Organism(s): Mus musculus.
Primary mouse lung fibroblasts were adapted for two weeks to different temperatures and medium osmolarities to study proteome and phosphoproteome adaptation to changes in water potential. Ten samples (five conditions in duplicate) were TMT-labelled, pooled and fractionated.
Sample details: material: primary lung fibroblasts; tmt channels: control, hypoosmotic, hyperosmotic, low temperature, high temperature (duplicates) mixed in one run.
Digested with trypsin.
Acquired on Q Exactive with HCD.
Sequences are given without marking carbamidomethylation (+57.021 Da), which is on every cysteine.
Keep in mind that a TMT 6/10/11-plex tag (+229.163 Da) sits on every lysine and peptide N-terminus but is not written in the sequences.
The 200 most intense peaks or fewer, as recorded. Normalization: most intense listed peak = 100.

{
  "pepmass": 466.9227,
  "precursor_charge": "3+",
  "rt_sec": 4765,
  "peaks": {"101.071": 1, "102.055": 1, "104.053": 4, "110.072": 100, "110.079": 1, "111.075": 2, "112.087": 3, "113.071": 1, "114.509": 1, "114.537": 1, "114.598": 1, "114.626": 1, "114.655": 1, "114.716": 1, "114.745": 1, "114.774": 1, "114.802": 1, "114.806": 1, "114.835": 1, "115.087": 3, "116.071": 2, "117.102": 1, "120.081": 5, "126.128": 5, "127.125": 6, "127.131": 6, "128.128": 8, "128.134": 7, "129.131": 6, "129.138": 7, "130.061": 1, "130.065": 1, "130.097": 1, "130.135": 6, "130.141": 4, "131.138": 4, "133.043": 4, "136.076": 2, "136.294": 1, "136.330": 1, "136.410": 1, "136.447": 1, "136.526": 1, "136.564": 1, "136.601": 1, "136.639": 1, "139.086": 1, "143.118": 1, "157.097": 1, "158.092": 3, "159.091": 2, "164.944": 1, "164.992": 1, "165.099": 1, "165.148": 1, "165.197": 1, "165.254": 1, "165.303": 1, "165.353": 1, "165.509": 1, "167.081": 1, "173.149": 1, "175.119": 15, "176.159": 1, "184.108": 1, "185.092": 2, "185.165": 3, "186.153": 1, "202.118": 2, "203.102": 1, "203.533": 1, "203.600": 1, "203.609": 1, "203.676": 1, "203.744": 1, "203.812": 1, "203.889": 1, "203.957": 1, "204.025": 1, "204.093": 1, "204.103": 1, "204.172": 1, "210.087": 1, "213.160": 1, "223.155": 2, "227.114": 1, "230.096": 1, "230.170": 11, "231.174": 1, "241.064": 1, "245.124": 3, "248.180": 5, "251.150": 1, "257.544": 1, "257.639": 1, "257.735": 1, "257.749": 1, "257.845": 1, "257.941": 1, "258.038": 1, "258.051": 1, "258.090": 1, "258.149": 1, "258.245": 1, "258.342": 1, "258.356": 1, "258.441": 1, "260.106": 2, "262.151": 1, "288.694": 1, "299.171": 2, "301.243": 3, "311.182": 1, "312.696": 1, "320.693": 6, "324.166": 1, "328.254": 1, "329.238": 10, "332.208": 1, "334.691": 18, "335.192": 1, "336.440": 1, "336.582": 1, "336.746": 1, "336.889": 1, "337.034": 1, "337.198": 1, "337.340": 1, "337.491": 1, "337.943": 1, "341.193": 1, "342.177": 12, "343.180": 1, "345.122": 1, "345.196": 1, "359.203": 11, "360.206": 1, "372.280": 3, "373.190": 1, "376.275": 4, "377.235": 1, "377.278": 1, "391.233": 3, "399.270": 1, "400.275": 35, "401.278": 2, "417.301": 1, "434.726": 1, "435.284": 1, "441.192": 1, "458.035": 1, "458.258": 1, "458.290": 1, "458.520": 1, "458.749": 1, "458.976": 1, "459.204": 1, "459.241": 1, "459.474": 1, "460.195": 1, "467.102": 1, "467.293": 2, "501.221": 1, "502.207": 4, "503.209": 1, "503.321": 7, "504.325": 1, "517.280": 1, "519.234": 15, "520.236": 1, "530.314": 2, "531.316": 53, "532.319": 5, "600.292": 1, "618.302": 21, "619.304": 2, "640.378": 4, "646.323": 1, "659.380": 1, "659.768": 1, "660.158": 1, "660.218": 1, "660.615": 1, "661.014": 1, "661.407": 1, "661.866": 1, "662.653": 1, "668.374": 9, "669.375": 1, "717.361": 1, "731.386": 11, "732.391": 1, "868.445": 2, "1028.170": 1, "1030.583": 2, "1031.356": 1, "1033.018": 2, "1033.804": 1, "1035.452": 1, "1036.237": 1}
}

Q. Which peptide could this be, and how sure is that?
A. VAMHLVCPSR - 99%

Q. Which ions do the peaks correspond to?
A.
mz,ion
104.053,Imm-M
110.072,Imm-H
111.075,Imm-H M+1
112.087,Imm-R-NH3
126.128,tag reporter
127.125,tag reporter
127.131,tag reporter
128.128,tag reporter
128.134,tag reporter
129.131,tag reporter
129.138,tag reporter
130.135,tag reporter
130.141,tag reporter
131.138,tag reporter
133.043,Imm-C(cam)
157.097,PS-CO internal
158.092,y1-NH3
167.081,PS-H2O internal
175.119,y1
185.092,PS internal
185.165,LV-CO internal
213.160,LV internal
223.155,HL-CO internal
230.096,CP-CO internal
230.170,intact tag
231.174,intact tag M+1
245.124,y2-NH3
251.150,HL internal
258.090,CP internal
260.106,VC internal
262.151,y2
301.243,a1
329.238,b1
334.691,b4^2+
335.192,b4^2+ M+1
341.193,y3-H2O
342.177,y3-NH3
343.180,y3-NH3 M+1
345.122,CPS internal
359.203,y3
360.206,y3 M+1
372.280,a2
373.190,LVC internal
391.233,b5^2+
400.275,b2
401.278,b2 M+1
434.726,y7^2+
501.221,y4-H2O
502.207,y4-NH3
503.209,y4-NH3 M+1
503.321,a3
504.325,a3 M+1
519.234,y4
520.236,y4 M+1
531.316,b3
532.319,b3 M+1
600.292,y5-H2O
618.302,y5
619.304,y5 M+1
640.378,a4
668.374,b4
669.375,b4 M+1
731.386,y6
732.391,y6 M+1
868.445,y7